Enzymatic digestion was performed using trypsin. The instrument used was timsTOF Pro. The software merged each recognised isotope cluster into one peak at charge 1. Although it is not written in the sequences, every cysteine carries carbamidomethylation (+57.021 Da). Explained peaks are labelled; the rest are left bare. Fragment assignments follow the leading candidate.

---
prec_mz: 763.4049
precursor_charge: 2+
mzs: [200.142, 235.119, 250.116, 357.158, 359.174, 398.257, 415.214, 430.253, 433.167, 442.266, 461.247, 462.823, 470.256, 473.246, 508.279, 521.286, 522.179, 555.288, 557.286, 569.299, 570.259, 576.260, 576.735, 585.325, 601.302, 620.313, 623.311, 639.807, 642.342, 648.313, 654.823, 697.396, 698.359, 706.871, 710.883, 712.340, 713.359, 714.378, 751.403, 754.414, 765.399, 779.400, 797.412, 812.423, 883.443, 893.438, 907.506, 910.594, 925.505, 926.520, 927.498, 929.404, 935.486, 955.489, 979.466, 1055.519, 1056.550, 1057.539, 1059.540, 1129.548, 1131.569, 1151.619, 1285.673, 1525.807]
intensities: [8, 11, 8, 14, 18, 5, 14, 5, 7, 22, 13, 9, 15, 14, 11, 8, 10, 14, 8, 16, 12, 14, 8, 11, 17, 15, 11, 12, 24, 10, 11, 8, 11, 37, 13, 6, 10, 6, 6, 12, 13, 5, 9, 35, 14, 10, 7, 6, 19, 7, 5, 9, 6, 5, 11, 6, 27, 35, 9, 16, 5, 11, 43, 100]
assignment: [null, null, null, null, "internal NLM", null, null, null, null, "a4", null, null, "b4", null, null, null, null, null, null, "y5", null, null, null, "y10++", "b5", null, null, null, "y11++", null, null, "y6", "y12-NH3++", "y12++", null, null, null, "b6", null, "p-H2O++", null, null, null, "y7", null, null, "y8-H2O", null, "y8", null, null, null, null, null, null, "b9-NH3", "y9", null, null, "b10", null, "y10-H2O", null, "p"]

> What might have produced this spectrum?
LENLMLDKDGHIK [very strong, 99%]

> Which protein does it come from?
RAC-beta serine/threonine-protein kinase (Akt2, Q60823), residues 278 to 290; it is shared, with other genes numbering 2.